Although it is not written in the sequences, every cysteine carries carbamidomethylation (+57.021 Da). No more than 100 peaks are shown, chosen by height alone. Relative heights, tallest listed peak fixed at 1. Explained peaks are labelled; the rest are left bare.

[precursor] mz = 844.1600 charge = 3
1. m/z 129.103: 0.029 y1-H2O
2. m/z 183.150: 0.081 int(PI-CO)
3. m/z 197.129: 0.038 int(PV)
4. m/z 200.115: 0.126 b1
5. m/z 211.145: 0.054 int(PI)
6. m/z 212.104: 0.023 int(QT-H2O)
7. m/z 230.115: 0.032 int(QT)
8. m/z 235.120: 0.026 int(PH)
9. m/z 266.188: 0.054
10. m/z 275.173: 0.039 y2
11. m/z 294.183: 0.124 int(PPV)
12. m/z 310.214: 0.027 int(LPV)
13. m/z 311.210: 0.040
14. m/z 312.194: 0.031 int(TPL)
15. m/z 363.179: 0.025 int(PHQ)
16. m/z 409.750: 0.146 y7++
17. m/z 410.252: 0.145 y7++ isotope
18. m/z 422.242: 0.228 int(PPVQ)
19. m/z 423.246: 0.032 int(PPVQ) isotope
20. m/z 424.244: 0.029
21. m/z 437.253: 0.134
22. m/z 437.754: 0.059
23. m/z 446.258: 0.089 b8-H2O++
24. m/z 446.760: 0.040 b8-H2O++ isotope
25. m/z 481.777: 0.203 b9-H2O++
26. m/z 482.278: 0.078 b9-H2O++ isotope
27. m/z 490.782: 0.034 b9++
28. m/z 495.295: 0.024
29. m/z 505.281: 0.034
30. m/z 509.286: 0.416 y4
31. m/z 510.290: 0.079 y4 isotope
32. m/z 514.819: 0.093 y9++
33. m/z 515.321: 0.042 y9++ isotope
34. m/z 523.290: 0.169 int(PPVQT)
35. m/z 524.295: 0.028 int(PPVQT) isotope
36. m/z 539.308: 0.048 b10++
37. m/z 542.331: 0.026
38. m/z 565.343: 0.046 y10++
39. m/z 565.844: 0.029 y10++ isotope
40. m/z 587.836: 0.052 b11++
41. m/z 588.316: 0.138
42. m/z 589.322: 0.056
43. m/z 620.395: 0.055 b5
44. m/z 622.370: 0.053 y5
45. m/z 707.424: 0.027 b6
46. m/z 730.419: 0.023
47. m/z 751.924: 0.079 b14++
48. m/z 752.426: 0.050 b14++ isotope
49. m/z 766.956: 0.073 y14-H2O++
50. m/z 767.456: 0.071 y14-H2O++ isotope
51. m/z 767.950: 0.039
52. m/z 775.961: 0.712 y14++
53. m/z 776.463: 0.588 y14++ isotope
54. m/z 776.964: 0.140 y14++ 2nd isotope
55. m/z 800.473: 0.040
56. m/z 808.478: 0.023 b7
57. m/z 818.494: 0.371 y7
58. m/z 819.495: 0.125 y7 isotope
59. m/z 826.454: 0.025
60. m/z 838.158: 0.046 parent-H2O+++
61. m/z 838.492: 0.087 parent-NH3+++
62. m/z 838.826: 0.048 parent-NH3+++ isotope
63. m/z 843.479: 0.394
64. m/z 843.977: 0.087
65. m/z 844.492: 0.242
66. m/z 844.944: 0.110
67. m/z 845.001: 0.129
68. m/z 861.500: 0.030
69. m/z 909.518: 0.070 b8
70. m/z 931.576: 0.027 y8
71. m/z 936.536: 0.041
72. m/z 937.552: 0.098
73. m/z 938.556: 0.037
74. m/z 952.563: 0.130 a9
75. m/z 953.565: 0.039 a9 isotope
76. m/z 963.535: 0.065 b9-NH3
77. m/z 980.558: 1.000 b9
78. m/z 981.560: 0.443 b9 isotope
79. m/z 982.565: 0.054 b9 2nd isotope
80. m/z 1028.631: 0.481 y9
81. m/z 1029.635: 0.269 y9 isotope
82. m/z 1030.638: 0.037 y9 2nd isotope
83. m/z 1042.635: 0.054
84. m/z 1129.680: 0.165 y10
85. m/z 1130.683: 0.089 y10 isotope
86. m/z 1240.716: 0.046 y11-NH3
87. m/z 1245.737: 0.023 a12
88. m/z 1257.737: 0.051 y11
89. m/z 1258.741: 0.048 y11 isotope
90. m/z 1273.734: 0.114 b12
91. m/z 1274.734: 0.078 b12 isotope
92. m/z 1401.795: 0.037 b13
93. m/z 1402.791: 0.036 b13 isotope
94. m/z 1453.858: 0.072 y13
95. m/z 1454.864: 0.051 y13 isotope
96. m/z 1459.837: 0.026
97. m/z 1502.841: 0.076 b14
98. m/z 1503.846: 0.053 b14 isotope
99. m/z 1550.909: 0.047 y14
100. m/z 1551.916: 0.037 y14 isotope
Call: [Carbamyl]-RPIPISTTAPPVQTPLPVIPHQK
Conf.: 99%
Formula: C116H192N32O31; Monoisotopic mass: 2529.4431 Da; Share of listed intensity explained: 82%; Bond coverage: 16 of 22; Protein: LIM domain-binding protein 3 (LDB3, O75112); Protein's organism: Homo sapiens; Neutral mass: 2529.458 Da

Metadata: Derived from Homo sapiens. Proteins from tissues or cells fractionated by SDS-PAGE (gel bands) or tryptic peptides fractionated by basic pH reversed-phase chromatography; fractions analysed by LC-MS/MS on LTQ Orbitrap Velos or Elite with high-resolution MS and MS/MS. Sample conditions: clinical group: histologically normal; time: adult; material: heart; extract: basic reversed-phase peptide fractionation; method: basic reversed-phase fractionation, LTQ Orbitrap Velos; fraction: 16. The digestion used trypsin. Spectra were acquired by HCD fragmentation.